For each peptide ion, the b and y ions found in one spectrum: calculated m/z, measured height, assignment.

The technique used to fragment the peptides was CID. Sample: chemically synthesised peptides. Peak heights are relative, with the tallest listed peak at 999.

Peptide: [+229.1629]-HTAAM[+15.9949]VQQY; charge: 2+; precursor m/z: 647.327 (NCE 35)
305.679 20 b4++
310.140 130 y2
367.229 40 b1
379.197 130 b5++
428.731 160 b6++
438.198 90 y3
468.277 40 b2
492.760 519 b7++
537.267 40 y4
539.314 100 b3
556.790 999 b8++
610.351 120 b4
684.302 30 y5
755.339 30 y6
757.386 190 b5
826.376 20 y7
856.455 410 b6
927.424 20 y8
984.513 519 b7

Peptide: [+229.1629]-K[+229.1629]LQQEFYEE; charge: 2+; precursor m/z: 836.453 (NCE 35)
440.166 20 y3
478.818 60 b4++
543.340 330 b5++
587.235 80 y4
616.874 639 b6++
698.405 589 b7++
700.512 40 b2
762.927 999 b8++
828.571 50 b3
956.629 50 b4
1085.479 80 y8
1232.740 50 b6
1395.804 20 b7

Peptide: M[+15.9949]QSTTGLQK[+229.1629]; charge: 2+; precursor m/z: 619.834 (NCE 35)
276.101 260 b2
363.133 110 b3
376.276 999 y1
388.247 30 y5++
438.771 20 y6++
464.181 110 b4
482.287 30 y7++
504.334 779 y2
546.317 40 y8++
565.229 130 b5
674.440 649 y4
735.334 160 b7
775.488 470 y5
863.393 150 b8
876.535 330 y6
963.567 519 y7

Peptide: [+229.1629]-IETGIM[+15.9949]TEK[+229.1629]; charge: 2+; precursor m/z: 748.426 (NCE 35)
376.276 500 y1
472.297 999 b2
573.345 500 b3
630.366 500 b4
1024.555 999 y7
1120.576 500 b8
1153.597 500 y8

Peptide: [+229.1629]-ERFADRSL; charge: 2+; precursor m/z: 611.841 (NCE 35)
219.134 10 y2
354.687 50 y6++
359.213 120 b1
367.213 10 b4++
375.235 729 y3
424.727 210 b5++
432.738 170 y7++
490.262 70 y4
502.777 340 b6++
515.314 80 b2
546.293 709 b7++
561.299 30 y5
662.382 10 b3
708.367 90 y6
733.419 30 b4
848.446 999 b5
864.469 50 y7

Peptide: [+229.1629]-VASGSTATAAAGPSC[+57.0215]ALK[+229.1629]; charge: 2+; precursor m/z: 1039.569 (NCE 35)
329.239 90 b1
376.276 250 y1
400.276 120 b2
487.308 110 b3
489.360 140 y2
544.329 80 b4
560.397 110 y3
631.361 140 b5
720.428 100 y4
732.409 240 b6
767.908 10 y14++
803.446 300 b7
807.460 50 y5
875.454 20 y17++
904.512 799 y6
961.534 999 y7
975.531 470 b9
1032.571 190 y8
1046.568 310 b10
1103.608 480 y9
1117.605 609 b11
1174.645 579 y10
1275.693 310 y11
1346.730 180 y12
1358.711 40 b14
1447.778 120 y13
1518.742 30 b15
1534.810 60 y14
1589.779 70 b16
1591.831 110 y15
1678.863 130 y16
1702.863 160 b17
1749.900 200 y17

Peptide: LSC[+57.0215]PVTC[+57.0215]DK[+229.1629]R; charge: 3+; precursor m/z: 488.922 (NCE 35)
175.119 10 y1
201.123 40 b2
266.692 90 y2++
361.154 50 b3
404.221 10 y4++
454.745 100 y5++
458.207 70 b4
504.279 40 y6++
532.377 20 y2
552.805 999 y7++
632.821 460 y8++
645.823 10 b9++
647.404 20 y3
676.337 160 y9++

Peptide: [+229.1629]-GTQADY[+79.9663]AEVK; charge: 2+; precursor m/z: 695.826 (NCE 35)
246.181 300 y2
287.192 100 b1
345.149 100 y5++
375.224 60 y3
388.239 90 b2
438.181 20 y7++
446.261 70 y4
502.210 40 y8++
516.298 270 b3
552.734 120 y9++
587.335 420 b4
689.291 340 y5
702.362 450 b5
804.318 90 y6
875.355 110 y7
945.392 250 b6
1003.413 40 y8
1016.429 330 b7
1104.461 70 y9
1145.471 999 b8
1244.540 370 b9

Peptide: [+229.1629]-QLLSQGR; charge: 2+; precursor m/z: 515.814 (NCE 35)
175.119 290 y1
232.140 40 y2
280.661 10 y5++
337.203 20 y6++
358.229 709 b1
360.199 100 y3
447.231 310 y4
471.313 759 b2
560.315 470 y5
584.397 999 b3
671.429 509 b4
673.399 829 y6
799.488 410 b5
856.509 480 b6